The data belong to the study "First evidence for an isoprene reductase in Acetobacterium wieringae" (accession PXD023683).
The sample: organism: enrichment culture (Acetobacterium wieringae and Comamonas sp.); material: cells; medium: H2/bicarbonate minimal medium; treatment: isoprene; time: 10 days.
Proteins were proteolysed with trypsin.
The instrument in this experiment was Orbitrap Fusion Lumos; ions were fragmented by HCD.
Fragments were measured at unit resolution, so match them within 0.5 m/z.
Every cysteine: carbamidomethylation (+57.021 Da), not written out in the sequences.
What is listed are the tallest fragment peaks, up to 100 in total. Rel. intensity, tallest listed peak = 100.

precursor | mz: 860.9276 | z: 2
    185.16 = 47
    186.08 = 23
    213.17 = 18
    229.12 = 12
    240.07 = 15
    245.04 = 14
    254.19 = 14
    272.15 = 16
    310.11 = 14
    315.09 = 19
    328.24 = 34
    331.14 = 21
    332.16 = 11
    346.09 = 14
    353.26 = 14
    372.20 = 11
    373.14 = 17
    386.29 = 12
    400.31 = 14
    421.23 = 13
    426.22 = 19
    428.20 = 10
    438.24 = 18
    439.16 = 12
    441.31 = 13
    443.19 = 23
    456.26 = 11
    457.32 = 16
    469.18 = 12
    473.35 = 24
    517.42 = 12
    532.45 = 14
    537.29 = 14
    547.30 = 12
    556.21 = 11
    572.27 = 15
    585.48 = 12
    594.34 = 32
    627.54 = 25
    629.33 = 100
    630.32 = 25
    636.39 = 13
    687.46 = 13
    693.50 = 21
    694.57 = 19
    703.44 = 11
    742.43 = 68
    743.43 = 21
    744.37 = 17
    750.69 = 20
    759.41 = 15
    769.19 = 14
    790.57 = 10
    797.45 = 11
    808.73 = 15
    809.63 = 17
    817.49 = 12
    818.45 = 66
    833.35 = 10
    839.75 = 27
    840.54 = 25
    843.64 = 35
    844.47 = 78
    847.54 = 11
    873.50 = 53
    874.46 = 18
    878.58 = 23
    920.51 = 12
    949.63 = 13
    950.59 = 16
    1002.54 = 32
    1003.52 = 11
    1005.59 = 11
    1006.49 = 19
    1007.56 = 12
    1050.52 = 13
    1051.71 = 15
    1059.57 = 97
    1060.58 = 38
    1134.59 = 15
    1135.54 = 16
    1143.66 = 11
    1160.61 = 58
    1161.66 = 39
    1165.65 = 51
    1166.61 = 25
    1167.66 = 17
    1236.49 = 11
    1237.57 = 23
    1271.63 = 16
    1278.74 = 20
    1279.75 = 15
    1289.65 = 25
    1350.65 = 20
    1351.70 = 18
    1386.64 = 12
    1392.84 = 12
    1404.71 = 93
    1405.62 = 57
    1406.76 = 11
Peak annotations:
310.11	y2+ +YK
438.24	y3+ +Q
537.29	y4+ +V
594.34	y5+ +G
693.50	y6+ +V
878.58	y8+ +AN
949.63	y9+ +A
1050.52	y10+ +T
1165.65	y11+ +D
1278.74	y12+ +I
315.09	b3+ +ANE
443.19	b4+ +Q
556.21	b5+ +I
843.64	b8+ +DTA
421.23	y3-NH3+
426.22	b4-NH3+
1279.75	y12+ isotope
Peptide: ANEQIDTAANVGVQYK, 0.99
PTMs: none; Formula: C73H117N21O27; Theoretical neutral mass: 1719.8428 Da; Error: -1.2 ppm; Bond coverage: 11 of 15; Precursor neutral mass: 1719.841 Da; Peptide ends: one end was not made by the enzyme